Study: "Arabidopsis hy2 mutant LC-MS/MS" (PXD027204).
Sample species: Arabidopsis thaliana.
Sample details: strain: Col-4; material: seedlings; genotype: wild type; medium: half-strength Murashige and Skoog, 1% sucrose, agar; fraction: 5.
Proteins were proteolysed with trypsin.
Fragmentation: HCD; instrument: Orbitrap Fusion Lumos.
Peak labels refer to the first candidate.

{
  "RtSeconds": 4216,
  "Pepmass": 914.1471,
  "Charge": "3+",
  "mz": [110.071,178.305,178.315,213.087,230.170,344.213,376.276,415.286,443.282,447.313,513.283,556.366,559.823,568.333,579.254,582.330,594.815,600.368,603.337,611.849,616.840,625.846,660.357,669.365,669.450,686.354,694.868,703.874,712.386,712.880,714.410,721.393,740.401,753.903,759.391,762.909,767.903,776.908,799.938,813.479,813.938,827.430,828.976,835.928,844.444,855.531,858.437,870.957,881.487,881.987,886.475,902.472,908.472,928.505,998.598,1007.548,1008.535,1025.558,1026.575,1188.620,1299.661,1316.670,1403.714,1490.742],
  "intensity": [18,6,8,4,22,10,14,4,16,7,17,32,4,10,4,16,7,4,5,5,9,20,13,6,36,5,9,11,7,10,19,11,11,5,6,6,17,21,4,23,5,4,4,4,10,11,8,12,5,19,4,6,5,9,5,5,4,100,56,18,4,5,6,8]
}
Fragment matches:
* 376.276 = y1
* 447.313 = y2
* 600.368 = y3
* 714.410 = y4
* 813.479 = y5
* 928.505 = y6
* 1025.558 = y7
* 513.283 = y7++
* 1188.620 = y8
* 594.815 = y8++
* 1316.670 = y9
* 1403.714 = y10
* 1490.742 = y11
* 344.213 = b1
* 443.282 = b2
* 556.366 = b3
* 669.450 = b4
* 855.531 = b5
* 582.330 = b8++
* 625.846 = b9++
* 669.365 = b10++
* 712.880 = b11++
* 776.908 = b12++
* 858.437 = b13++
* 1007.548 = y7-H2O
* 1008.535 = y7-NH3
* 1299.661 = y9-NH3
* 616.840 = b9-H2O++
* 660.357 = b10-H2O++
* 703.874 = b11-H2O++
* 767.903 = b12-H2O++
* 415.286 = a2
* 908.472 = parent-NH3+++
* 213.087 = int PD
* 579.254 = int PDVNH[Oxidation]
* 110.071 = H immonium
* 230.170 = whole tag
Proposed sequence: [TMT6plex]-NVIIWGNHSSSQYPDVNH[Oxidation]AK[TMT6plex]
Conf.: probable
Alternatives: none in contention
Calculated monoisotopic mass: 2739.4135 Da
Share of listed intensity explained: 70%
Bonds covered: 17 of 19
Measured neutral mass: 2739.419 Da
Residues whose order the peaks leave open: G6-H8